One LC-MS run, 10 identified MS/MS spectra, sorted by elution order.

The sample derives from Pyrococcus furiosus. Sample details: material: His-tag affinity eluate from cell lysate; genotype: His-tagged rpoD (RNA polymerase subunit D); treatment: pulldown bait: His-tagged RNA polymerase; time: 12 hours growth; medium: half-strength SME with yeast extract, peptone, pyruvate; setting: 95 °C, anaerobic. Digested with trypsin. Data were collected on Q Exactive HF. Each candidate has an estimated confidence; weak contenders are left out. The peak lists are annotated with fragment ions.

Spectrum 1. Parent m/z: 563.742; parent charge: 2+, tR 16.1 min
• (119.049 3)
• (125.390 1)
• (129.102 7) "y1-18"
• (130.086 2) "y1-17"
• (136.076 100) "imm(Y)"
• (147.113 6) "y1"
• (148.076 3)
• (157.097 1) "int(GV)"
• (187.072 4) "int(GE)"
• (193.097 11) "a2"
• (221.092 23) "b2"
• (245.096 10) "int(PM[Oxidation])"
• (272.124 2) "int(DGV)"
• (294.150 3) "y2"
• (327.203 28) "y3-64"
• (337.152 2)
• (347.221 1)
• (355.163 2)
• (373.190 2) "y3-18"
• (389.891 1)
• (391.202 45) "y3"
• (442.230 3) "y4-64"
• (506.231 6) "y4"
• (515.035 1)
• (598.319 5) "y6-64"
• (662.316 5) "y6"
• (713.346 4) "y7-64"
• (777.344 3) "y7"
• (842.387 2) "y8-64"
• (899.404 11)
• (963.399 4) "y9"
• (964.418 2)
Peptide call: YGEDGVDPM[Oxidation]K [0.99]
Formula: C47H71N11O19S | Observed mass: 1125.469 Da

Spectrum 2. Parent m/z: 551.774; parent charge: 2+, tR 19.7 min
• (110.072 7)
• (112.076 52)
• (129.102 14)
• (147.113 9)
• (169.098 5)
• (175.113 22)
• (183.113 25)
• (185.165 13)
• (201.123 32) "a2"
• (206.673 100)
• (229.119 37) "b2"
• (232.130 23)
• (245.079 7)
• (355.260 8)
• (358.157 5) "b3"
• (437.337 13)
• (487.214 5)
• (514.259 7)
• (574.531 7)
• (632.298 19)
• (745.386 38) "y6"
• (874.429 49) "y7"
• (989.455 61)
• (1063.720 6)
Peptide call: EVEAQEIER [0.90]
Formula: C45H75N13O19 | Protein's organism: Pyrococcus furiosus | Observed mass: 1101.533 Da

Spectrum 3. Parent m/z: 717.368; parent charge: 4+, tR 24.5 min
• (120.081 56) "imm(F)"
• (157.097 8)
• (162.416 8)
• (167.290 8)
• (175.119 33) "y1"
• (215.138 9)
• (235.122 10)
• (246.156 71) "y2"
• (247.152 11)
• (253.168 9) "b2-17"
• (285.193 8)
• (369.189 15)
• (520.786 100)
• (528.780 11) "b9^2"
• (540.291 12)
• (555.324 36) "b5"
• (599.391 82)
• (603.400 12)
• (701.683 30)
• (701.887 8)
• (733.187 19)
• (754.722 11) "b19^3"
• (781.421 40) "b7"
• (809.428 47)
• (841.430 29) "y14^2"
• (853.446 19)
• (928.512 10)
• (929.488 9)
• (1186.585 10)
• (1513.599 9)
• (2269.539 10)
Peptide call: IRVGEPEFQEPHGQRKPLYPM[Oxidation]DAR [0.90]
Formula: C126H196N38O37S | Protein's organism: Pyrococcus furiosus | Observed mass: 2865.443 Da

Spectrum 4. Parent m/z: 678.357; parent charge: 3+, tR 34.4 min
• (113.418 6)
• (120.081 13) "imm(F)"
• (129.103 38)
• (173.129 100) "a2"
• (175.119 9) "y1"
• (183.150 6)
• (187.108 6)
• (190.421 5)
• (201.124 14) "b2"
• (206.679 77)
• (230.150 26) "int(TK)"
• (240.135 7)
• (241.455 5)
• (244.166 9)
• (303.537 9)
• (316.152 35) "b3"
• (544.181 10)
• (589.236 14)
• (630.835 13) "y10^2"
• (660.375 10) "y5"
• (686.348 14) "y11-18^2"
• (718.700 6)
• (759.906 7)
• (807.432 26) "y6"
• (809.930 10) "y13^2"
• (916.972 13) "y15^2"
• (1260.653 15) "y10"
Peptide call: SIDVTKEPEQVFKEVER [0.90]
Formula: C89H145N23O31 | Protein's organism: Pyrococcus furiosus | Observed mass: 2032.049 Da

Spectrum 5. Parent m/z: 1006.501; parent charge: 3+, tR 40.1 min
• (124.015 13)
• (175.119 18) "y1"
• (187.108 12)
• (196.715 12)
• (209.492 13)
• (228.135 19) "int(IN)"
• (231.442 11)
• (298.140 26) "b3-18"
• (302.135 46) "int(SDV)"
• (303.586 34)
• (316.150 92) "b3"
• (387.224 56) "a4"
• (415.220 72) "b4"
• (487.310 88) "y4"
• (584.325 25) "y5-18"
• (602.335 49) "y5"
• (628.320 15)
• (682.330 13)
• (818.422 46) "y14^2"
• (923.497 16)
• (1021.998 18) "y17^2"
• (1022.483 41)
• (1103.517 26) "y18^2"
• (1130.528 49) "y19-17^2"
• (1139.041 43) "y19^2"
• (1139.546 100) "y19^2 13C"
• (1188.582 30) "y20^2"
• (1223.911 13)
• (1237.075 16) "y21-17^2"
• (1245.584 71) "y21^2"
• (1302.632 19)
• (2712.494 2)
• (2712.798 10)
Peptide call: ISDVINVAYYEDVKEVYVNSDDGRVR [0.90]
Formula: C132H205N35O46 | Protein's organism: Pyrococcus furiosus | Observed mass: 3016.481 Da

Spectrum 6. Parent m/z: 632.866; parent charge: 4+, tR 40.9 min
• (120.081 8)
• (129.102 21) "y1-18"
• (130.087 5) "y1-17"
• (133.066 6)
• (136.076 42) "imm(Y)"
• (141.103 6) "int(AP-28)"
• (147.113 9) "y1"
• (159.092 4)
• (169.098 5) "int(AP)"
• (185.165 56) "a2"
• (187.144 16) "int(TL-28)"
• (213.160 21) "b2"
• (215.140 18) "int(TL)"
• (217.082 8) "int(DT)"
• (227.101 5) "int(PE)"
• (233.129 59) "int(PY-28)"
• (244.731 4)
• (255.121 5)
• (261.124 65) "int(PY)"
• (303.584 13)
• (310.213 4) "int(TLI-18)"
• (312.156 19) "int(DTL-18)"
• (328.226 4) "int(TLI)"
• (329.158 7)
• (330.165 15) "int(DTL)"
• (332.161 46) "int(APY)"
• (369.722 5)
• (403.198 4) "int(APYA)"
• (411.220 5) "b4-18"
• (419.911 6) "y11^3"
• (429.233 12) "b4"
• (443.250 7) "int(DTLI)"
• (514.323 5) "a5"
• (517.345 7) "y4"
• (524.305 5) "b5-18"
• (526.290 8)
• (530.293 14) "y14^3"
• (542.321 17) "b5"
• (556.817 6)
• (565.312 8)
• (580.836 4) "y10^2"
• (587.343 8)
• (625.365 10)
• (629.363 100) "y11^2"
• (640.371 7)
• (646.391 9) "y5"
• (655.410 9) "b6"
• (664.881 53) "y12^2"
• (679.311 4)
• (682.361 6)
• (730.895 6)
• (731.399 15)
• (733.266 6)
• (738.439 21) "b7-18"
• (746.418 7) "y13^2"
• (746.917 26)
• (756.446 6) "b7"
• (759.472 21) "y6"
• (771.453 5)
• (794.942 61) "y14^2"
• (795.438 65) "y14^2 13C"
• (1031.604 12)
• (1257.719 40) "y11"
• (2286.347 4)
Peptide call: LVDTLITLAPYAPEGSKIETIRK [0.99]
Formula: C115H194N28O35 | Protein's organism: Pyrococcus furiosus | Observed mass: 2527.435 Da

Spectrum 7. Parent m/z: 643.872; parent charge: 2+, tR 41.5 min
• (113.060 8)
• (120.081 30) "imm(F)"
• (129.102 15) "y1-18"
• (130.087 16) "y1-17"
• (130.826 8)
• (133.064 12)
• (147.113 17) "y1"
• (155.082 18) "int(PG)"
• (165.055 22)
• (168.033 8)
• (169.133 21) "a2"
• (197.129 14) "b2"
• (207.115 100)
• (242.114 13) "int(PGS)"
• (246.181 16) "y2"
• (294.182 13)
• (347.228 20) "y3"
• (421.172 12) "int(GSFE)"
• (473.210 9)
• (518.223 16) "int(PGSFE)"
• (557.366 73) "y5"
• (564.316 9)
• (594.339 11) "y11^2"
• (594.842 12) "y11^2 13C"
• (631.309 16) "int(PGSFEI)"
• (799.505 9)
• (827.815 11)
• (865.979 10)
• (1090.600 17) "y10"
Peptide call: VPGSFEIPITVK [0.99]
Formula: C61H99N13O17 | Protein's organism: Pyrococcus furiosus | Observed mass: 1285.729 Da

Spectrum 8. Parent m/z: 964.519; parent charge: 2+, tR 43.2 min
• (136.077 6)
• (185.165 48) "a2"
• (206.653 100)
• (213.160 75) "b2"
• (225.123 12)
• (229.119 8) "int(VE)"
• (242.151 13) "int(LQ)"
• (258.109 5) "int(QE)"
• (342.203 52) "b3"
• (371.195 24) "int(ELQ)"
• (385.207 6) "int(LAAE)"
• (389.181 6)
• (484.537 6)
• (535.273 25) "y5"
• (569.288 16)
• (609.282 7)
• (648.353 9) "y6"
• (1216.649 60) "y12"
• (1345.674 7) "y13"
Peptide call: IVELQEPSLAAEISEATK [0.90]
Formula: C84H142N20O31 | Protein's organism: Pyrococcus furiosus | Observed mass: 1927.023 Da

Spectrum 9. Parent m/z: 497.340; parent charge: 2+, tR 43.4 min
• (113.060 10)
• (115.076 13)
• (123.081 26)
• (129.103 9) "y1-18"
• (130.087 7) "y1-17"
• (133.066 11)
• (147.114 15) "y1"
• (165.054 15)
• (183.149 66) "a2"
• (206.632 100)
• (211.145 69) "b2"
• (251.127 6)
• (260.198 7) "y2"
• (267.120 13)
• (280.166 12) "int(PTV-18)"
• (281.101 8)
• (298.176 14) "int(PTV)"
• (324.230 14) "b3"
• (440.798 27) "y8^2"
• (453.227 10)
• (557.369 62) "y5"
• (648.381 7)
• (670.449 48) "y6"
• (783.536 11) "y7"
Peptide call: LPLLPTVIK [0.99]
Formula: C49H88N10O11 | Protein's organism: Pyrococcus furiosus | Observed mass: 992.665 Da

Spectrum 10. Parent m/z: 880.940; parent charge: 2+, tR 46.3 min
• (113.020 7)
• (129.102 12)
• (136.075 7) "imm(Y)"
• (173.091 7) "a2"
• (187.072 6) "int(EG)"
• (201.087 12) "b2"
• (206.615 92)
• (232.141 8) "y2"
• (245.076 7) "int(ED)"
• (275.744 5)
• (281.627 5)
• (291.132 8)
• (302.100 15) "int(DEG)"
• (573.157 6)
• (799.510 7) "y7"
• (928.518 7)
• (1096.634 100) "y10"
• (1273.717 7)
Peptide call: AEDEGYPAEVIEIIGR [0.90]
Formula: C77H121N19O28 | Protein's organism: Pyrococcus furiosus | Observed mass: 1759.865 Da